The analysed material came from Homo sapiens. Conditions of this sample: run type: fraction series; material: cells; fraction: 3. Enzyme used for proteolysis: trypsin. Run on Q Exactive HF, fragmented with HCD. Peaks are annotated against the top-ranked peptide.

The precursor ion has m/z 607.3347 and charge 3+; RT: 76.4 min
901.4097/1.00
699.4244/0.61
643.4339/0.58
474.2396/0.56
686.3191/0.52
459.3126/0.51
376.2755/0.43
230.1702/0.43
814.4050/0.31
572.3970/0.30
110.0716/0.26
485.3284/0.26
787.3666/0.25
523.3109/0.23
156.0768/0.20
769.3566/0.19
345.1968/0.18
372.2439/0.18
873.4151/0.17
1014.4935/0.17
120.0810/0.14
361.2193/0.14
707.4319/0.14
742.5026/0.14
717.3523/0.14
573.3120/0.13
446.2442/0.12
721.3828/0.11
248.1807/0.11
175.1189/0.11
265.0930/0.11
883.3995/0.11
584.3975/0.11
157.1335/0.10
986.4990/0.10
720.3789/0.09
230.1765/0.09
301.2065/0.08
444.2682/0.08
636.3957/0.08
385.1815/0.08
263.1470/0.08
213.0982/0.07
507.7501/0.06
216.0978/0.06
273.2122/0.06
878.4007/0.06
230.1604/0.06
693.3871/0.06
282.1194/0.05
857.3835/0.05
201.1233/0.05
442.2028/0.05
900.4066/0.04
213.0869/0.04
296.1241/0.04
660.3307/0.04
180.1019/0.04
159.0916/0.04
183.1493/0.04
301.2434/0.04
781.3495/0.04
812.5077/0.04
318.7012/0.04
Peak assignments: y1 = 376.2755 | y2 = 523.3109 | y3 = 636.3957 | y3^2 = 318.7012 | y4 = 707.4319 | b1 = 345.1968 | b2 = 474.2396 | b4 = 686.3191 | b5 = 787.3666 | b6 = 901.4097 | b7 = 1014.4935 | y2-CH4SO = 459.3126 | y3-CH4SO = 572.3970 | y4-CH4SO = 643.4339 | y5-CH4SO = 742.5026 | b5-H2O = 769.3566 | b6-H2O = 883.3995 | a2 = 446.2442 | a6 = 873.4151 | a7 = 986.4990 | tag ion = 230.1702
Sequences that fit:
- (tmt)-DEPDTNLVALM(ox)K(tmt) (very strong, 99%)
Modifications: a TMT 6/10/11-plex tag on the N-terminus, oxidation on M11 and a TMT 6/10/11-plex tag on K12; Chemical formula: C73[13C]8H136N16[15N]2O26S; Precursor error: +1.1 ppm; Share of listed intensity explained: 58%; Cleavages seen: 10 of 11; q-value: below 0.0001; Source protein: Activator of 90 kDa heat shock protein ATPase homolog 1 (AHSA1, O95433); Position in protein: 126-137; Observed mass: 1818.982 Da
Further peaks fit a co-eluting peptide: (tmt)-AALVDLEPGTM(ox)DSVR, 3+, precursor 606.99. Ions: y1 = 175.1189 | y3 = 361.2193 | b2 = 372.2439 | b3 = 485.3284 | b4 = 584.3975 | b5 = 699.4244 | y7 = 781.3495 | b6 = 812.5077 | y8 = 878.4007